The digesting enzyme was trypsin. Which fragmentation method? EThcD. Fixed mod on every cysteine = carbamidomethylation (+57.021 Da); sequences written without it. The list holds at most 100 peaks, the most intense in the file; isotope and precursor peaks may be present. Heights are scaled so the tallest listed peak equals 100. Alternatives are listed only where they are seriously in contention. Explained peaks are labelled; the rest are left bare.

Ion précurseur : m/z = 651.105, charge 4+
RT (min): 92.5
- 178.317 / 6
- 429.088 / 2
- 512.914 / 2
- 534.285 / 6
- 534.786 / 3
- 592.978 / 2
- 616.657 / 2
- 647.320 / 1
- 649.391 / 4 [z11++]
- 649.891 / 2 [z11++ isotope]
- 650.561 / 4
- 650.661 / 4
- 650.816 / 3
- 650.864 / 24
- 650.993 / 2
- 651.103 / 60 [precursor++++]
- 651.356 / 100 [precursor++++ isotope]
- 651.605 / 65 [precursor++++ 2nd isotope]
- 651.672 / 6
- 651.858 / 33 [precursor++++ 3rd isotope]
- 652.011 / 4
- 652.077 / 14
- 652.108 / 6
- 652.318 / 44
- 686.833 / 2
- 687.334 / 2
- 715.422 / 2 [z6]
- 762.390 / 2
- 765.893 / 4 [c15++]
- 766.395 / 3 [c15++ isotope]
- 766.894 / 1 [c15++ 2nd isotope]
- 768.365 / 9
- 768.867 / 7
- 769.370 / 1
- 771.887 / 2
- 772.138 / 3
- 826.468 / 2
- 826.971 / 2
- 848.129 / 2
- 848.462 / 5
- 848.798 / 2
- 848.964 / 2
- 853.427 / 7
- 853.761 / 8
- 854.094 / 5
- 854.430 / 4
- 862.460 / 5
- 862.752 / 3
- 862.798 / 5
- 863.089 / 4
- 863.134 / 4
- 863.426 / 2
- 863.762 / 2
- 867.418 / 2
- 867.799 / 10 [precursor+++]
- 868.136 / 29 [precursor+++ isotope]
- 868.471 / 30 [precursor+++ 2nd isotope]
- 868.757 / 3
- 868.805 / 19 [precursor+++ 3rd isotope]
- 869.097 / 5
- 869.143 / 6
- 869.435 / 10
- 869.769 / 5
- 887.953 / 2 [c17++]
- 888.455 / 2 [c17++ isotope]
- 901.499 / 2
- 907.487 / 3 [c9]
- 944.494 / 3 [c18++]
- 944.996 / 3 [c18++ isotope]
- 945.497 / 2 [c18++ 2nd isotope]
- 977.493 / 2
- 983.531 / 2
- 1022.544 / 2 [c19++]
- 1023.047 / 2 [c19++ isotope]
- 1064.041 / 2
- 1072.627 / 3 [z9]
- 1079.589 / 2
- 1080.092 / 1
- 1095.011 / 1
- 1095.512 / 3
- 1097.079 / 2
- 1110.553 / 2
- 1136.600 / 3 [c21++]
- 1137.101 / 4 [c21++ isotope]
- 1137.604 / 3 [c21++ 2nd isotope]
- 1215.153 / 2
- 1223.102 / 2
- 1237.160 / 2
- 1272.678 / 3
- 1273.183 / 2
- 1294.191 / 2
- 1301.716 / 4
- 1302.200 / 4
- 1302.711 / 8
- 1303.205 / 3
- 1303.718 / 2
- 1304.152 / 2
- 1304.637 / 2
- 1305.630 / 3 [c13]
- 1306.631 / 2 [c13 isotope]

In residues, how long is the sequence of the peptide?
Residue count: 24.

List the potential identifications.
LPPSEPTPADPDAKPFPLRIDSIK (confidence 0.99)

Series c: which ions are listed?
c9, c13, c15, c17, c18, c19 and c21.

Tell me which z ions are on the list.
z6, z9 and z11.

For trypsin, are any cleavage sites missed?
1 found, after R19.